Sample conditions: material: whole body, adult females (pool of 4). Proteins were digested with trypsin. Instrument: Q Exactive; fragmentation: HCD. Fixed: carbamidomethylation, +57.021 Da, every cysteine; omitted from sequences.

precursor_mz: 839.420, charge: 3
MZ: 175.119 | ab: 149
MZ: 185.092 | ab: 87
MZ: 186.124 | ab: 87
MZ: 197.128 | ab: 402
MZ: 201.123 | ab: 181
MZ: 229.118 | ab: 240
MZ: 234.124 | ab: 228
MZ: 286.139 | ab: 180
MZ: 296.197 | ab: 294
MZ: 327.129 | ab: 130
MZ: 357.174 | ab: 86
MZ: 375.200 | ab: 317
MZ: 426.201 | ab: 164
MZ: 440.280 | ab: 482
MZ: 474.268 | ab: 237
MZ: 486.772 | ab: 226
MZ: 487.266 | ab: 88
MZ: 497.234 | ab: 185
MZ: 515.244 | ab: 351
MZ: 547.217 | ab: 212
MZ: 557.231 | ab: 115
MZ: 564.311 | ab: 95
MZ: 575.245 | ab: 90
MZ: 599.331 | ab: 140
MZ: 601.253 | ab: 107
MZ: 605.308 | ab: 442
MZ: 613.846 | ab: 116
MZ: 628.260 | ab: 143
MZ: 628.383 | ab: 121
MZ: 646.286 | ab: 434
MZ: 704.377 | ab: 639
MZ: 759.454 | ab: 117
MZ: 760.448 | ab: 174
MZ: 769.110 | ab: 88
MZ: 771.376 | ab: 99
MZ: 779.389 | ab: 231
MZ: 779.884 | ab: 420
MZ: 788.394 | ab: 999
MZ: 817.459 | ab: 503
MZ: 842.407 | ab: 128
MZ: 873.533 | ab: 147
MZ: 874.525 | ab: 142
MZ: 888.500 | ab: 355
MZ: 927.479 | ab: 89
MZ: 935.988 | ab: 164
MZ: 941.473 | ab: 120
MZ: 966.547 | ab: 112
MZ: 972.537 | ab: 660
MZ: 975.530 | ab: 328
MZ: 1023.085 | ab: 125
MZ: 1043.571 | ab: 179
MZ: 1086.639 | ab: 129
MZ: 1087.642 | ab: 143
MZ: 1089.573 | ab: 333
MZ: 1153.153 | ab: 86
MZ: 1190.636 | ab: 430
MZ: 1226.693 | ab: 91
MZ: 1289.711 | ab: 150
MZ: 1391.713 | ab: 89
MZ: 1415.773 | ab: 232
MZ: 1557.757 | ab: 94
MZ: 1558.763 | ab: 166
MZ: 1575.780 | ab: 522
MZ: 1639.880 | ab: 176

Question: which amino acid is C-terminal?
R = arginine.

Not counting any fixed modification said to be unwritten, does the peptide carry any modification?
Modifications to report: none.

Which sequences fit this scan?
* VADASAMPVVPSSNTNSAIVMVAER	99%

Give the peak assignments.
y1 (175.12); int. PS (185.09); int. PV (197.13); b3 (286.14); int. PVV (296.20); b4 (357.17); y3 (375.20); b5-H2O (426.20); y4 (474.27); b6-H2O (497.23); b6 (515.24); y5 (605.31); b7 (646.29); y6 (704.38); y15-H2O++ (779.39); y15-NH3++ (779.88); y15++ (788.39); y7 (817.46); b9 (842.41); y8 (888.50); y18-NH3++ (927.48); y18++ (935.99); b10 (941.47); y9 (975.53); y10 (1089.57); y15-H2O (1557.76); y15-NH3 (1558.76); y15 (1575.78)
Probable second peptide in the scan: VETGVLKPGM(ox)VVVFAPANITTEVK, charge 3, m/z 839.13; its peaks: b2 (229.12); y9 (972.54); y10 (1043.57); y11 (1190.64); y12 (1289.71)